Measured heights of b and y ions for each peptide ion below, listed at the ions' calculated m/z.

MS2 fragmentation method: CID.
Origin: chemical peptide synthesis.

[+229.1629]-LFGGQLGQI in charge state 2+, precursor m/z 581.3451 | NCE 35
peak_mz 260.160, ab 9, ann y2; peak_mz 317.182, ab 13, ann y3; peak_mz 343.254, ab 12, ann b1; peak_mz 430.266, ab 26, ann y4
peak_mz 490.323, ab 13, ann b2; peak_mz 547.344, ab 4, ann b3; peak_mz 558.325, ab 10, ann y5; peak_mz 604.366, ab 4, ann b4
peak_mz 615.346, ab 1, ann y6; peak_mz 672.367, ab 7, ann y7; peak_mz 732.424, ab 100, ann b5; peak_mz 819.436, ab 7, ann y8
peak_mz 845.508, ab 72, ann b6; peak_mz 902.530, ab 25, ann b7; peak_mz 1030.588, ab 9, ann b8

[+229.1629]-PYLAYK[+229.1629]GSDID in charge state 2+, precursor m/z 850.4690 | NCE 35
peak_mz 490.286, ab 5, ann b2; peak_mz 597.868, ab 10, ann b6 2+; peak_mz 603.370, ab 7, ann b3; peak_mz 605.829, ab 3, ann y9 2+
peak_mz 626.379, ab 4, ann b7 2+; peak_mz 669.895, ab 6, ann b8 2+; peak_mz 674.407, ab 8, ann b4; peak_mz 687.361, ab 2, ann y10 2+
peak_mz 727.408, ab 100, ann b9 2+; peak_mz 783.950, ab 42, ann b10 2+; peak_mz 837.471, ab 2, ann b5; peak_mz 863.467, ab 2, ann y6
peak_mz 1026.531, ab 4, ann y7; peak_mz 1097.568, ab 6, ann y8; peak_mz 1210.652, ab 3, ann y9; peak_mz 1373.715, ab 1, ann y10

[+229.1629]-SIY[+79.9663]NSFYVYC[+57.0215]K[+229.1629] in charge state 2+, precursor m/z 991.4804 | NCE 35
peak_mz 317.202, ab 9, ann b1; peak_mz 376.276, ab 19, ann y1; peak_mz 430.286, ab 9, ann b2; peak_mz 536.306, ab 39, ann y2
peak_mz 655.326, ab 5, ann y8 2+; peak_mz 673.316, ab 9, ann b3; peak_mz 699.370, ab 100, ann y3; peak_mz 776.841, ab 3, ann y9 2+
peak_mz 787.359, ab 18, ann b4; peak_mz 798.438, ab 51, ann y4; peak_mz 874.391, ab 7, ann b5; peak_mz 961.501, ab 51, ann y5
peak_mz 1021.459, ab 8, ann b6; peak_mz 1108.570, ab 27, ann y6; peak_mz 1184.523, ab 31, ann b7; peak_mz 1195.602, ab 30, ann y7
peak_mz 1283.591, ab 44, ann b8; peak_mz 1309.645, ab 16, ann y8; peak_mz 1446.654, ab 16, ann b9; peak_mz 1552.674, ab 12, ann y9
peak_mz 1606.685, ab 7, ann b10; peak_mz 1665.759, ab 13, ann y10